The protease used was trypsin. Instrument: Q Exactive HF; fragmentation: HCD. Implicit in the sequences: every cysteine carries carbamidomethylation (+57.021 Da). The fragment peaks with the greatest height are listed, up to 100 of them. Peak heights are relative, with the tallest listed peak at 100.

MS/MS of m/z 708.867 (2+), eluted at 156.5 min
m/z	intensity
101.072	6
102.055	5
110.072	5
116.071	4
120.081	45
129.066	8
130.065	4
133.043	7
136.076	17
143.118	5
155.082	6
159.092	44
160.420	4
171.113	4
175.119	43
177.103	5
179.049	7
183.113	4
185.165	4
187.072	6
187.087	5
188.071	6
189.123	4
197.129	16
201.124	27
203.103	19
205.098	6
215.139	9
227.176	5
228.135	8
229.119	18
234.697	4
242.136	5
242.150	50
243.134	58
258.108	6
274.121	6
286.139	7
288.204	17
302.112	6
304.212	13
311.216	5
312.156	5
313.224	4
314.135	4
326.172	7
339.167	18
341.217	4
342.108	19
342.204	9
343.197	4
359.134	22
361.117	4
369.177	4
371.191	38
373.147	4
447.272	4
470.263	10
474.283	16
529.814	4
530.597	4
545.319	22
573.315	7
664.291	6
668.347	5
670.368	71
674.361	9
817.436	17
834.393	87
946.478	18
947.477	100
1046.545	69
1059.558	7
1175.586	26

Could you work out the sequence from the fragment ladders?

The precursor's neutral mass is 1415.719 Da, given m/z 708.867 and charge 2+.

y ions: C-terminus first, starting mass water plus a proton (19.018):
y1 175.119: +156.101 = R
y2 288.204: +113.085 = L/I
y3 474.283: +186.079 = W
y4 545.319: +71.036 = A
y5 674.361: +129.042 = E
y6 834.393: +160.032 = C(+57.02)
y7 947.477: +113.084 = L/I
y8 1046.545: +99.068 = V
y9 1175.586: +129.041 = E
Delta (MH+ - last y): 241.14 = maybe L/I + Q; order not shown

b series (read from the N-terminus; start 1.007, a proton):
b ion 129.066: +128.059 = maybe Q, or A + G; order not shown
b ion 242.150: +113.084 = L/I
b ion 371.191: +129.041 = E
b ion 470.263: +99.072 = V

That gives [gap 128.059]LEVLCEAWLR; these steps do not settle the rest. Each L may be isoleucine.

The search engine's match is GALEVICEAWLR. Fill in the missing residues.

The gap of 128.059 is GA, calculated 128.059.
Peptide mass: 1415.723 Da (calculated).

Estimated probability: 99%
Ion assignments: a2+ = 101.07; imm E = 102.06; b2+ = 129.07; imm C(cam) = 133.04; imm W = 159.09; y1+ = 175.12; internal EV-CO = 201.12; internal LE-CO = 215.14; internal EV = 229.12; b3+ = 242.15; internal LE = 243.13; internal IC = 274.12; y2+ = 288.20; internal LEV = 342.20; a4+ = 343.20; internal CEA = 361.12; b4+ = 371.19; b5+ = 470.26; y3+ = 474.28; y4+ = 545.32; y5+ = 674.36; y6+ = 834.39; y7+ = 947.48; y8+ = 1046.55; y9+ = 1175.59